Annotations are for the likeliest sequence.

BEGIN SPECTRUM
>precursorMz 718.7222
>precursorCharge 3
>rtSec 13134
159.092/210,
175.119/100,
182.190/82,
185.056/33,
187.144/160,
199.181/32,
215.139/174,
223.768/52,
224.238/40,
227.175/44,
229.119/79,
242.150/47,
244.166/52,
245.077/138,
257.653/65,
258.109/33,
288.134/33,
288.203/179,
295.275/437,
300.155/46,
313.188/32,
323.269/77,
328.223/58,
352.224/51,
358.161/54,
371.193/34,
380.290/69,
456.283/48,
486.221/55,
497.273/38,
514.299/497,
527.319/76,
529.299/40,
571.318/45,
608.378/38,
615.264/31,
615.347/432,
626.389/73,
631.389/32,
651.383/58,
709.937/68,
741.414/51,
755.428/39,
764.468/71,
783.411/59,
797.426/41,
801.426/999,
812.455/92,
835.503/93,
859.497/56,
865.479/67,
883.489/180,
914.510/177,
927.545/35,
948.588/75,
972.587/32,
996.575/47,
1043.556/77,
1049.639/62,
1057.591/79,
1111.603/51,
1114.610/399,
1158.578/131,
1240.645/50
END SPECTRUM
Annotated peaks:
175.119 y1
288.203 y2
514.299 y4
257.653 y4^2
615.347 y5
801.426 y6
914.510 y7
1043.556 y8
1158.578 y9
215.139 b2
328.223 b3
456.283 b4
527.319 b5
626.389 b6
741.414 b7
812.455 b8
883.489 b9
996.575 b10
1111.603 b11
1240.645 b12
497.273 y4-17
783.411 y6-18
608.378 b6-18
865.479 b9-18
187.144 a2
199.181 internal LL-28
227.175 internal LL
229.119 internal LD
242.150 internal LQ
245.077 internal DE
258.109 internal DAA
288.134 internal WT
300.155 internal ALD
313.188 internal LQA
358.161 internal LDE
371.193 internal DAAL
159.092 imm(W)
Ranked matches:
1. TLLQAVDAALDEIWTPELR 0.99
Elemental formula: C97H156N24O31
Mass error: +3.7 ppm
Share of listed intensity explained: 68%
Bonds covered: 16 of 18
Precursor neutral mass: 2153.145 Da
Order taken from the database: T1-L2, P16-E17

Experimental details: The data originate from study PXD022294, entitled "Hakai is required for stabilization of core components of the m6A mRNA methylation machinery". This one is from Drosophila melanogaster. Sample details: strain: S2R+; material: cells; genotype: control knockdown (lacZ dsRNA). The digest was prepared with trypsin. Fragmentation was carried out by HCD, with Q Exactive Plus as the instrument.